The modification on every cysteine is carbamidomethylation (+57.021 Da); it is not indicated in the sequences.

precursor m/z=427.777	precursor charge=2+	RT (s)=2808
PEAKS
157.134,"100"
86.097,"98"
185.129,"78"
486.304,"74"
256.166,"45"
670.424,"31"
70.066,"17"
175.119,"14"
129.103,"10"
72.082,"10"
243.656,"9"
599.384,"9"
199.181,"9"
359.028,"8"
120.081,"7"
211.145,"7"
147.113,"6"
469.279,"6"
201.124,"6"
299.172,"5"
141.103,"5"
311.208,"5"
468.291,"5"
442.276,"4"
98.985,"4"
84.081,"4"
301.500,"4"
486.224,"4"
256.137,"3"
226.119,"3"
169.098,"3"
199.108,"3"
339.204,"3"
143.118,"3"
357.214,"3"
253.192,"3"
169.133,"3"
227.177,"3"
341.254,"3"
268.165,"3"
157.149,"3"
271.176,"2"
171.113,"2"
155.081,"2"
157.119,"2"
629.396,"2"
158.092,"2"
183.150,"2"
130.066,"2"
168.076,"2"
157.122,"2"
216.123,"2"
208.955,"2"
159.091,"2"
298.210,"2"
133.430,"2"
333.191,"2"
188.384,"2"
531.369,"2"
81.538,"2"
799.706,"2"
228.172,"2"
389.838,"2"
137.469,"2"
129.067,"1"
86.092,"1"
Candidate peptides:
#1 ALALPTLR (confident, 99%)
PTMs: none | Formula: C39H71N11O10 | Theoretical neutral mass: 853.5385 Da | Protein match: MoxR family ATPase (OGH68_13705, A0ABY6I616)
Assignments:
imm. P: 70.066
imm. L/I: 86.097
a2: 157.134
y1-NH3: 158.092
PT-CO internal: 171.113
y1: 175.119
LP-CO internal: 183.150
b2: 185.129
PT internal: 199.108
LP internal: 211.145
a3: 228.172
y4++: 243.656
b3: 256.166
y2-NH3: 271.176
LAL internal: 298.210
y4-H2O: 468.291
y4-NH3: 469.279
y4: 486.304
y5: 599.384
y6: 670.424

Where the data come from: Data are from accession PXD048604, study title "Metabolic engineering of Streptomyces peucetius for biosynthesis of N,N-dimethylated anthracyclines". The material is from Streptomyces peucetius subsp. caesius. Cleavage enzyme: trypsin. MS2 spectra: HCD, acquired on Q Exactive HF.